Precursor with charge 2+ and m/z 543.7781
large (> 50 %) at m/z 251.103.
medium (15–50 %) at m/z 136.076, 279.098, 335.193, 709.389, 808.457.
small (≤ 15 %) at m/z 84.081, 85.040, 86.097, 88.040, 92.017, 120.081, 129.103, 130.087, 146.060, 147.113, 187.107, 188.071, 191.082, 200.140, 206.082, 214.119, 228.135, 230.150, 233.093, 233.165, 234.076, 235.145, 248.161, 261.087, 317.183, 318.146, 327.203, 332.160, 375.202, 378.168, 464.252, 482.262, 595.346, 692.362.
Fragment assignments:
147.113  y1 +K
248.161  y2 +T
335.193  y3 +S
482.262  y4 +F
595.346  y5 +L
709.389  y6 +N
808.457  y7 +V
279.098  b2 +DY
378.168  b3 +V
129.103  y1-H2O
130.087  y1-NH3
230.150  y2-H2O
317.183  y3-H2O
464.252  y4-H2O
692.362  y6-NH3
261.087  b2-H2O
88.040  a1
251.103  a2
200.140  NL-CO internal
214.119  VN internal
228.135  NL internal
327.203  VNL internal
375.202  NLF internal
84.081  imm(K-NH3)
86.097  imm(L/I)
120.081  imm(F)
136.076  imm(Y)
Possible peptides:
#1 DYVNLFSTK (prob. 99%)
Molecular formula: C50H75N11O16
Theoretical neutral mass: 1085.5393 Da
Share of listed intensity explained: 89%
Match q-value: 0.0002
Precursor neutral mass: 1085.542 Da

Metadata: The sample was taken from Sus scrofa domesticus. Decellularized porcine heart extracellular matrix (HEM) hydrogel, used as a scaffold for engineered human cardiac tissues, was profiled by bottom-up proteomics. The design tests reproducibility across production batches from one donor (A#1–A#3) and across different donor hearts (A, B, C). Protein digestion was performed with trypsin. Acquisition: HCD on Q Exactive HF.